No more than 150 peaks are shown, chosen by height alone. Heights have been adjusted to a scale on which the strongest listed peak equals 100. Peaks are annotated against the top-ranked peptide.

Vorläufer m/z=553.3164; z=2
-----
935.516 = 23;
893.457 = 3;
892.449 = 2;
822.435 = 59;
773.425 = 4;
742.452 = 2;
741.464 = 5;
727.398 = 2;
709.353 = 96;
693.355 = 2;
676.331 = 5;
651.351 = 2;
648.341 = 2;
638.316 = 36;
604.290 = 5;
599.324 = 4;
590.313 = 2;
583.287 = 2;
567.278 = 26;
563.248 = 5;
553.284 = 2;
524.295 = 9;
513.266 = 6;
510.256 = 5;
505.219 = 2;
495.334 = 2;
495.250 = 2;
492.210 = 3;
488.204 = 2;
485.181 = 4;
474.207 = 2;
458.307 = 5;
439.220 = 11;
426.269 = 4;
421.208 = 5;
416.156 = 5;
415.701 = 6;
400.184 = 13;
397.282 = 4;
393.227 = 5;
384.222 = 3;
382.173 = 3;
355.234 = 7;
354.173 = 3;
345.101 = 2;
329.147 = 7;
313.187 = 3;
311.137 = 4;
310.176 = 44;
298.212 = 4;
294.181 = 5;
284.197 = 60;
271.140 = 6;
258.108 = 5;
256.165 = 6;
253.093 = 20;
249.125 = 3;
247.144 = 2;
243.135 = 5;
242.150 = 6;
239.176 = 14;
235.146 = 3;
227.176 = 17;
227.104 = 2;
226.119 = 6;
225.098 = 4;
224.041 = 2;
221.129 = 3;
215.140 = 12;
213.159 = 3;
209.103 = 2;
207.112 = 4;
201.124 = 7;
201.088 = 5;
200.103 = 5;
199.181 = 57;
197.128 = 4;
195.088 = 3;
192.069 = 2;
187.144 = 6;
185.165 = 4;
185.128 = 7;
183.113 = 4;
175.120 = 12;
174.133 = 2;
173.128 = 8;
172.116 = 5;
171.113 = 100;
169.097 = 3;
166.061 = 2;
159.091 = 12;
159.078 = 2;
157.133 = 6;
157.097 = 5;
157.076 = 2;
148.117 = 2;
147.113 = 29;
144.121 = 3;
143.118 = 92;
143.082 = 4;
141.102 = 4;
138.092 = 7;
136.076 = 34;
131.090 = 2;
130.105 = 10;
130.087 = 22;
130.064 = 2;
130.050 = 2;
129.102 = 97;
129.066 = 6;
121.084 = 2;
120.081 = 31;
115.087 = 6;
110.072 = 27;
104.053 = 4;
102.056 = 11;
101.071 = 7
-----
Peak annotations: 147.113 y1; 310.176 y2; 439.220 y3; 510.256 y4; 567.278 y5; 638.316 y6; 709.353 y7; 822.435 y8; 935.516 y9; 171.113 b2; 284.197 b3; 397.282 b4; 129.102 y1-H2O; 130.087 y1-NH3; 421.208 y3-H2O; 143.118 a2; 101.071 internal AG-CO; 115.087 internal AA-CO; 129.066 internal AG; 143.082 internal AA; 157.133 internal IA-CO; 185.128 internal IA; 185.165 internal VI-CO; 199.181 internal II-CO; 200.103 internal AAG; 201.088 internal AE; 213.159 internal VI; 227.176 internal II; 256.165 internal IAA; 258.108 internal GAE; 271.140 internal AAGA; 298.212 internal IIA; 313.187 internal IAAG; 329.147 internal AGAE; 102.056 imm(E); 136.076 imm(Y); 131.090 y1-NH3 isotope; 144.121 a2 isotope; 148.117 y1 isotope; 172.116 b2 isotope
Likeliest peptide: AVIIAAGAEYK
Est. probability: 99%
PTMs: none
Chemical formula: C51H84N12O15
Monoisotopic mass: 1104.6179 Da
Intensity explained: 70%
Cleavages seen: 9 of 10
Source protein: Thioredoxin reductase (trxB, P80880)
Position in protein: 107-117
Protein's organism: Bacillus subtilis
Order taken from the database: A1-V2

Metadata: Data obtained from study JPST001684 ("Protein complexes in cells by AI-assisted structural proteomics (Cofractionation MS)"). The sample material stems from Bacillus subtilis subsp. subtilis str. 168. The sample: strain: 168. Enzyme used for proteolysis: trypsin. The instrument used was Q Exactive.